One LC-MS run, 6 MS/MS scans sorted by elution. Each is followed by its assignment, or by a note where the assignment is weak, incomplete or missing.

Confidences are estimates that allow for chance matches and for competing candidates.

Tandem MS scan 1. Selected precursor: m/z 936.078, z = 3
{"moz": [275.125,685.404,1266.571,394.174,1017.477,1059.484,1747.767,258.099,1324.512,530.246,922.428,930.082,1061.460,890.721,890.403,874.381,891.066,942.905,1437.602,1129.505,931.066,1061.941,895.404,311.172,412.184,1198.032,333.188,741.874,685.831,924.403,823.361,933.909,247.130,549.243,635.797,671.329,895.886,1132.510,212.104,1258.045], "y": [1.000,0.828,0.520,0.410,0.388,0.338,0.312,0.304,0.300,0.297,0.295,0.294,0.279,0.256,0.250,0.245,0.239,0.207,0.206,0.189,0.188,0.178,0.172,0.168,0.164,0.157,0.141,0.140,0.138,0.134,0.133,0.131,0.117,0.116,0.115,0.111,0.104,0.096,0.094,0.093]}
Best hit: no reliable match

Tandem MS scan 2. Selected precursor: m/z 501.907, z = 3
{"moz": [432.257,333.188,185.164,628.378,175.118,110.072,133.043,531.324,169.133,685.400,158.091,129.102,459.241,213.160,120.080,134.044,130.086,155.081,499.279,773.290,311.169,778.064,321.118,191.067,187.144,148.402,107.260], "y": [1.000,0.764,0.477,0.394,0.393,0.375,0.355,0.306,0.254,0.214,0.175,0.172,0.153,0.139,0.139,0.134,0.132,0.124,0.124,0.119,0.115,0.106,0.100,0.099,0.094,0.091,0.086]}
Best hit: VIC[Carbamidomethyl]DGC[Carbamidomethyl]NGPVVGTR
Conf.: almost certain
Mods: carbamidomethylation on C3 and carbamidomethylation on C6
Theoretical neutral mass: 1502.6970 Da
Residues whose order the peaks leave open: V1-I2, C3-N7, G12-T13
Marked peaks: 133.043 [immonium C(cam)], 155.081 [int(GP)], 158.091 [y1-NH3], 175.118 [y1], 185.164 [a2], 213.160 [b2], 333.188 [y3], 432.257 [y4], 531.324 [y5], 628.378 [y6], 685.400 [y7]

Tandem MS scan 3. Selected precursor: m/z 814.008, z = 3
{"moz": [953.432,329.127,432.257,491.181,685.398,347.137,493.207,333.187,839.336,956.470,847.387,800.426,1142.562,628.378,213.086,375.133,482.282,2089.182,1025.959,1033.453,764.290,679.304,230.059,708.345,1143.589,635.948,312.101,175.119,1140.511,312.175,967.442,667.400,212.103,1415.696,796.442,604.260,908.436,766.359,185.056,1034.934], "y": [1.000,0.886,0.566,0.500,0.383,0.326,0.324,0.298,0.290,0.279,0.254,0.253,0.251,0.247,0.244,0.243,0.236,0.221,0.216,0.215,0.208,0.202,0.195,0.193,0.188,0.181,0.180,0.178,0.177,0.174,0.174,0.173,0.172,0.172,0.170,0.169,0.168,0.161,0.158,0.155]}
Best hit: C[Carbamidomethyl]S[Formyl]VC[Carbamidomethyl]PDYDLC[Carbamidomethyl]SVC[Carbamidomethyl]EGKGLHR
Conf.: about even
Other contenders: [Formyl]-C[Carbamidomethyl]SVC[Carbamidomethyl]PDYDLC[Carbamidomethyl]SVC[Carbamidomethyl]EGKGLHR [less likely]
Marked peaks (top candidate): 175.119 [y1], 312.175 [y2], 347.137 [a3], 375.133 [b3], 482.282 [y4], 491.181 [int(PDYD)], 604.260 [int(PDYDL)], 667.400 [y6], 708.345 [y12²⁺], 764.290 [int(PDYDLC[Carbamidomethyl])], 796.442 [y7], 847.387 [y14²⁺], 953.432 [y16²⁺], 956.470 [y8], 1033.453 [y17²⁺], 1140.511 [y19²⁺], 1142.562 [y10], 1415.696 [y12]

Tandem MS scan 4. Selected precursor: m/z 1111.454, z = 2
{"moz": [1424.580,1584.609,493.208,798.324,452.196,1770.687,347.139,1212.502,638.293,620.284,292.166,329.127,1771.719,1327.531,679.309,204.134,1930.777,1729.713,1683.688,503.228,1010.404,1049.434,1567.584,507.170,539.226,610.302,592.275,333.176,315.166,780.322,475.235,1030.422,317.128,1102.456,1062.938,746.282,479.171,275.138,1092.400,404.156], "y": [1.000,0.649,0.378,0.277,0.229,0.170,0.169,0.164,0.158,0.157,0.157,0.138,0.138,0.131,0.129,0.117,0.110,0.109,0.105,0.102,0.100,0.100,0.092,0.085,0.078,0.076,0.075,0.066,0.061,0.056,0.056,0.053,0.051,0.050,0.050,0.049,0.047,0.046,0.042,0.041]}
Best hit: YKC[Carbamidomethyl]SVC[Carbamidomethyl]PDYD[Dehydrated]LC[Carbamidomethyl]SVC[Carbamidomethyl]EGK
Conf.: highly likely
Mods: carbamidomethylation on C3, carbamidomethylation on C6, dehydration on D10, carbamidomethylation on C12 and carbamidomethylation on C15
Theoretical neutral mass: 2220.8948 Da
Residues whose order the peaks leave open: Y1-K2, D10-C12, G17-K18
Marked peaks: 204.134 [y2], 275.138 [b2-NH3], 292.166 [b2], 315.166 [y3-H2O], 329.127 [int(C[Carbamidomethyl]SV-H2O)], 333.176 [y3], 347.139 [int(C[Carbamidomethyl]SV)], 452.196 [b3], 475.235 [int(KC[Carbamidomethyl]SV)], 493.208 [y4], 507.170 [int(C[Carbamidomethyl]SVC[Carbamidomethyl])], 539.226 [b4], 592.275 [y5], 610.302 [a5], 620.284 [b5-H2O], 638.293 [b5], 679.309 [y6], 746.282 [int(PDYD[Dehydrated]LC[Carbamidomethyl])], 780.322 [b6-H2O], 798.324 [b6], 1010.404 [b8], 1049.434 [y9], 1102.456 [prec-H2O²⁺], 1212.502 [y10], 1327.531 [y11], 1424.580 [y12], 1567.584 [y13-NH3], 1584.609 [y13], 1683.688 [y14], 1729.713 [b14], 1770.687 [y15]

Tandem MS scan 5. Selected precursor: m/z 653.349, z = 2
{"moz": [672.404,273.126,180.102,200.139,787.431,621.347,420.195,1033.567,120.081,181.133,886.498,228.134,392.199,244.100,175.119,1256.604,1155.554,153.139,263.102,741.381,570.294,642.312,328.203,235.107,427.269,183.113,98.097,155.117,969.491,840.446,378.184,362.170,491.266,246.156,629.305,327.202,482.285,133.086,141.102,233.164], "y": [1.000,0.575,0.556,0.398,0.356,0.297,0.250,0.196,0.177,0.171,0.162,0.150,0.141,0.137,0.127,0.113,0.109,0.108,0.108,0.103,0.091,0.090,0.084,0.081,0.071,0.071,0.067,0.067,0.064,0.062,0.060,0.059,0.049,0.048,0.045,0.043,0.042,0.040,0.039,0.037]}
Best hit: [Formyl]-IMFVDPSLTVR
Conf.: highly likely
Mods: formylation on the N-terminus
Theoretical neutral mass: 1304.6799 Da
Residues whose order the peaks leave open: I1-M2, P6-V10
Marked peaks: 120.081 [immonium F], 175.119 [y1], 273.126 [b2], 362.170 [int(FVD)], 378.184 [int(MFV)], 392.199 [a3], 420.195 [b3], 672.404 [y6], 787.431 [y7], 886.498 [y8], 1033.567 [y9]

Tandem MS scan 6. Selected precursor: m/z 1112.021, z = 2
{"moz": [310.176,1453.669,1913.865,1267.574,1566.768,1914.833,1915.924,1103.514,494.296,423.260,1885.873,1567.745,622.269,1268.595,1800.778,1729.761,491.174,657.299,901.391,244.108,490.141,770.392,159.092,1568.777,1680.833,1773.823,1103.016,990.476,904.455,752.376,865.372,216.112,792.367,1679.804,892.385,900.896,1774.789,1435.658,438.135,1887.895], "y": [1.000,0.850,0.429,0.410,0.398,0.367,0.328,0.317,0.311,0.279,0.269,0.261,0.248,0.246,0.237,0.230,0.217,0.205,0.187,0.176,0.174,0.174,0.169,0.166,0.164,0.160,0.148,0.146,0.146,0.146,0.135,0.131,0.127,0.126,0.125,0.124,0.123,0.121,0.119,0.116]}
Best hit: GWGDQLIWTQTYEEALYK plus a sodium ion in place of a proton (+21.982 Da), site not determined
Conf.: highly likely
Marked peaks: 159.092 [immonium W], 216.112 [a2], 244.108 [b2], 310.176 [y2], 423.260 [y3], 494.296 [y4], 657.299 [b6], 752.376 [b7-H2O], 770.392 [b7], 904.455 [y14²⁺], 990.476 [y16²⁺], 1103.016 [prec-H2O²⁺], 1103.514 [prec-NH3²⁺], 1267.574 [y10], 1268.595 [b11-H2O], 1435.658 [y11-H2O], 1453.669 [y11], 1566.768 [y12], 1679.804 [y13], 1729.761 [b14], 1800.778 [b15], 1885.873 [a16], 1913.865 [b16]

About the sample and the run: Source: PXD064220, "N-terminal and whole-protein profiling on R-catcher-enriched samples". This one is from Homo sapiens. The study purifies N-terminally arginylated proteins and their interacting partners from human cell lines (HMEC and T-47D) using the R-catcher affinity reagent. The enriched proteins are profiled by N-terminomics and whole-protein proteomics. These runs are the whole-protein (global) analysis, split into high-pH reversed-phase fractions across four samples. Conditions of this sample: material: cell line lysate, R-catcher-enriched proteins; treatment: R-catcher pull-down (N-terminal arginylation binder); extract: whole-protein tryptic digest, high-pH RPLC fractionated; fraction: high-pH fraction 11. Digestion protease: trypsin. Instrument: Q Exactive, HCD.